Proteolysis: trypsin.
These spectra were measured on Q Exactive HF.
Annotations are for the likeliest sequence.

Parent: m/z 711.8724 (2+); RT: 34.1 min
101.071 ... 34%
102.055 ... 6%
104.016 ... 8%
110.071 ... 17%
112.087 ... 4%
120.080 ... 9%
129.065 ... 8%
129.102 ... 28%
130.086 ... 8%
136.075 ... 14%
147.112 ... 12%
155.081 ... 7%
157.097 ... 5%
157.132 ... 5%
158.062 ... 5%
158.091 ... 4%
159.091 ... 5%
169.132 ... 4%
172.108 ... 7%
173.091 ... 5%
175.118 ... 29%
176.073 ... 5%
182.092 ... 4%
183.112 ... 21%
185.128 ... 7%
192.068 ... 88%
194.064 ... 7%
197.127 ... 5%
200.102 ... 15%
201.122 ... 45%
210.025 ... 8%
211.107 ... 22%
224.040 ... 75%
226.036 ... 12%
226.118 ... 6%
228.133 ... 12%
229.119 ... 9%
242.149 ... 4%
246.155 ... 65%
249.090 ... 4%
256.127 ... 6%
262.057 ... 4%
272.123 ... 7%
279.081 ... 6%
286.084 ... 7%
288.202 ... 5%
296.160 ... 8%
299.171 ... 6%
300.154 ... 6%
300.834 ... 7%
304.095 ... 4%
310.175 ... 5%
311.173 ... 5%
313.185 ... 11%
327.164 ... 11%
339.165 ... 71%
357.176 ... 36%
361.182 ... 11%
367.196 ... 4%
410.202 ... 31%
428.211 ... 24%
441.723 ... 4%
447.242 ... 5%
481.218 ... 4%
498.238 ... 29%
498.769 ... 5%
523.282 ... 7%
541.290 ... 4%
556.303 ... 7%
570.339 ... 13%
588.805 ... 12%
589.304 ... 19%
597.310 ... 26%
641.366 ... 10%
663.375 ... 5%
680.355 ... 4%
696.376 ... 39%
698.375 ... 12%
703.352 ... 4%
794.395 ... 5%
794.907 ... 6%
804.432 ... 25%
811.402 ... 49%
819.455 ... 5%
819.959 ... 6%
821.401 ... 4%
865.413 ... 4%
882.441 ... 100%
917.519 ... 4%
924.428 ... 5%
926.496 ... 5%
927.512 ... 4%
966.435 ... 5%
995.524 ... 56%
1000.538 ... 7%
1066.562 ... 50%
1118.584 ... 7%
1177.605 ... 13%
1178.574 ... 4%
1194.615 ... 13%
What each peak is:
- y1, 175.118
- y2, 246.155
- y3, 361.182
- y4, 498.238
- y5, 597.310
- y6, 696.376
- y7, 811.402
- y8, 882.441
- y8++, 441.723
- y9, 995.524
- y10, 1066.562
- y11, 1194.615
- b2, 229.119
- b3, 357.176
- b4, 428.211
- b5, 541.290
- b11++, 589.304
- y1-NH3, 158.091
- y4-NH3, 481.218
- y8-NH3, 865.413
- y11-H2O++, 588.805
- b2-H2O, 211.107
- b3-H2O, 339.165
- b4-H2O, 410.202
- b5-H2O, 523.282
- a1, 102.055
- a2, 201.122
- precursor-NH3++, 703.352
- internal AL-CO, 157.132
- internal QA-CO, 172.108
- internal AL, 185.128
- internal QA, 200.102
- internal VQ, 228.133
- internal VQA, 299.171
- internal LAD, 300.154
- internal QAL, 313.185
- imm. Q, 101.071
- imm. H, 110.071
- imm. R-NH3, 112.087
Possible sequences:
* EVQALADVVHDAR (almost certain, 99%)
Calculated mass: 1421.7263 Da; Matched intensity: 60%; Cleavages seen: 11 of 12; Observed mass: 1421.730 Da; Stretches of unproven order: E1-V2